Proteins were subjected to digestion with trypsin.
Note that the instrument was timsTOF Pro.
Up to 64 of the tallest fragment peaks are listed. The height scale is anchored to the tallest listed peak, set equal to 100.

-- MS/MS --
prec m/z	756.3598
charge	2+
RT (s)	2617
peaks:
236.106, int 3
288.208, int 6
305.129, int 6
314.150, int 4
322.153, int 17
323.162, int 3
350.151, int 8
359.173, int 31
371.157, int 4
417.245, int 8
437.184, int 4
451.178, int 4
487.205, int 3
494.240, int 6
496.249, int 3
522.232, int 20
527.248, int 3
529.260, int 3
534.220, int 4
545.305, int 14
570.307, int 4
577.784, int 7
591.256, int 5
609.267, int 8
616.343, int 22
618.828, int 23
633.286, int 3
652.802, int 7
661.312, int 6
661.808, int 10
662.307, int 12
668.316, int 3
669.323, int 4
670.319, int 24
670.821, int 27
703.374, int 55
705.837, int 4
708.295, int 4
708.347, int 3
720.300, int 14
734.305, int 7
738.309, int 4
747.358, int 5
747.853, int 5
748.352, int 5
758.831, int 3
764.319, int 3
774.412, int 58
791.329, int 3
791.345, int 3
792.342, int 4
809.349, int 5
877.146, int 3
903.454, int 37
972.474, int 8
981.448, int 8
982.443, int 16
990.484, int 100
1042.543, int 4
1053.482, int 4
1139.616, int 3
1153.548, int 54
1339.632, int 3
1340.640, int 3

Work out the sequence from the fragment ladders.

At charge 2+, a precursor m/z of 756.3598 gives a neutral mass of 1510.705 Da.

Start at 19.018 (water plus a proton) and follow the y series from the C-terminus:
y ion 417.245: +398.227 = a gap, left open
y ion 545.305: +128.060 = Q
y ion 616.343: +71.038 = A
y ion 703.374: +87.031 = S
y ion 774.412: +71.038 = A
y ion 903.454: +129.042 = E
y ion 990.484: +87.030 = S
y ion 1153.548: +163.064 = Y
y ion 1339.632: +186.084 = W
From the last y ion to the intact peptide (MH+): 172.08 = possibly A + T (order not shown)

b ions read from the N-terminal end; the starting point is a proton (1.007):
b ion 359.173: +358.166 = a gap, left open
b ion 522.232: +163.059 = Y
b ion 609.267: +87.035 = S
b ion 738.309: +129.042 = E
b ion 809.349: +71.040 = A

Result: [172.08 Da]WYSEASAQ[398.227 Da], incomplete where a mass is shown.

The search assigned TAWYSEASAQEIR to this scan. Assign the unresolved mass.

Gap 172.08 -> TA (172.085)
Gap 398.227 -> EIR (398.228)
Peptide mass: 1510.705 Da (calculated).

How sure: 0.99
Assignments:
y3 417.245
y4 545.305
y5 616.343
y6 703.374
y7 774.412
y8 903.454
y9 990.484
y10 1153.548
y11 1339.632
y11++ 670.319
y12++ 705.837
b3 359.173
b4 522.232
b5 609.267
b6 738.309
b7 809.349
y9-H2O 972.474
y11-H2O++ 661.312
y11-NH3++ 661.808
b5-H2O 591.256
b6-H2O 720.300
b7-H2O 791.329
a4 494.240
parent-H2O++ 747.358
parent-NH3++ 747.853
internal-WY-CO 322.153
internal-WY 350.151
internal-WYS 437.184
y11-NH3++ iso1 662.307
y11++ iso1 670.821
parent-NH3++ iso1 748.352
y11 iso1 1340.640